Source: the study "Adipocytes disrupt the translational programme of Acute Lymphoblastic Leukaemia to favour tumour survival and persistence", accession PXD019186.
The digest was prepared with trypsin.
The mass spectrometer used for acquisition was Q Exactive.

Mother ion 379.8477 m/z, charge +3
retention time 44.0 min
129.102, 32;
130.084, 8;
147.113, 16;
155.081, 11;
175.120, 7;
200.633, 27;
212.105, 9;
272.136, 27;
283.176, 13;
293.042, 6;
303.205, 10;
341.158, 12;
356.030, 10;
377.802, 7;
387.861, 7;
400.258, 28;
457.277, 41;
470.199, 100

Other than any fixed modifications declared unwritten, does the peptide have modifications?
Yes, it carries phosphorylation on S3.

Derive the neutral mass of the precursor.
1136.521 Da. Working: subtract the proton mass 1.00728 from the m/z, then multiply by 3.

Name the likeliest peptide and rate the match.
RDS(ph)ELGPGVK (99%)

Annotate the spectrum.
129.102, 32 [y1-H2O];
130.084, 8 [y1-NH3];
147.113, 16 [y1];
155.081, 11 [int GP];
175.120, 7 [?];
200.633, 27 [y4 2+];
212.105, 9 [int GPG];
272.136, 27 [b2];
283.176, 13 [?];
293.042, 6 [?];
303.205, 10 [y3];
341.158, 12 [b3-H3PO4];
356.030, 10 [?];
377.802, 7 [?];
387.861, 7 [?];
400.258, 28 [y4];
457.277, 41 [y5];
470.199, 100 [b4-H3PO4]

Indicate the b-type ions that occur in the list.
b2.

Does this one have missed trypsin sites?
Count: 1. Location: after R1.